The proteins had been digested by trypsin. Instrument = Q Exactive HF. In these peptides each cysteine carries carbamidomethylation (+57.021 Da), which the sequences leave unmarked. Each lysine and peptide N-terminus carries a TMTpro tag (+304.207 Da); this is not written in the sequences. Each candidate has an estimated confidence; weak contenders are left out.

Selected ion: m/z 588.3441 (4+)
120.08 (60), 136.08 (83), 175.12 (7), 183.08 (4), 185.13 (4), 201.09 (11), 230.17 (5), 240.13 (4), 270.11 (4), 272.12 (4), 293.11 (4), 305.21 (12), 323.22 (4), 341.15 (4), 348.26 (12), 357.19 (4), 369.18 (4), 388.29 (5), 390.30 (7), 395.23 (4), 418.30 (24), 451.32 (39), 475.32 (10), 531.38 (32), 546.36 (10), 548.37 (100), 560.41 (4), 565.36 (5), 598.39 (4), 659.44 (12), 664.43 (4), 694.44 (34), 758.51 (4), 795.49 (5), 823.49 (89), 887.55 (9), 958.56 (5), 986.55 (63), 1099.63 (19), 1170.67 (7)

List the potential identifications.
1. ILYEYLAEASVVFPK (very strong)

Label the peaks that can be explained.
451.32 y1, 548.37 y2, 418.30 b1, 531.38 b2, 694.44 b3, 823.49 b4, 986.55 b5, 1099.63 b6, 1170.67 b7, 390.30 a1, 795.49 a4, 958.56 a5, 183.08 internal AE-H2O, 185.13 internal LA, 201.09 internal AE, 272.12 internal AEA, 293.11 internal YE, 120.08 imm. F, 136.08 imm. Y, 305.21 tag ion